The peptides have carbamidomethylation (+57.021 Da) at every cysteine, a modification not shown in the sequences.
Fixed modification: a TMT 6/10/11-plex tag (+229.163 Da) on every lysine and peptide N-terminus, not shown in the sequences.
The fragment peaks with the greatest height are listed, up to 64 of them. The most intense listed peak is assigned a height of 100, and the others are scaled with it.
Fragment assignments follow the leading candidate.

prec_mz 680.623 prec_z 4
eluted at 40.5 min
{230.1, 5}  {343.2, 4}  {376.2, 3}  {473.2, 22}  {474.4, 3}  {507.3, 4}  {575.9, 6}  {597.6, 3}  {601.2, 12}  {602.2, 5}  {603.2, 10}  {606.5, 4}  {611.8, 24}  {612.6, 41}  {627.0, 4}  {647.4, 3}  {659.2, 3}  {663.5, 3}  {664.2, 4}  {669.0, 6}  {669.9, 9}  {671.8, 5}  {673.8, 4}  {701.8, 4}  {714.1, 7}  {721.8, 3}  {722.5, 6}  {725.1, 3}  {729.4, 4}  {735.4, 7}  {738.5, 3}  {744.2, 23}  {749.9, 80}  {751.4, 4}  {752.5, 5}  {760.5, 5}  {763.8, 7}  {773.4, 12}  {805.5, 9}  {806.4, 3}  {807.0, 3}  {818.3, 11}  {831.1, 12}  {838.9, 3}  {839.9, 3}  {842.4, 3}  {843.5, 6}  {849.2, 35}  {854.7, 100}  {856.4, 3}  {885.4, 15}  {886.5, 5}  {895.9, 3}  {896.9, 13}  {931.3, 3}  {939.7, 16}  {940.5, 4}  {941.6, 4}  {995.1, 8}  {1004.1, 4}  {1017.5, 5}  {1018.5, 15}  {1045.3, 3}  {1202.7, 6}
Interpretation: none found

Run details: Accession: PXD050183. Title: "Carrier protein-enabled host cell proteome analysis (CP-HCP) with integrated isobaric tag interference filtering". Sample source (organism): Escherichia coli. The peptides result from digestion with trypsin. The instrument was Orbitrap Fusion, and the fragmentation method was CID. Fragments were measured at unit resolution, so match them within 0.5 m/z.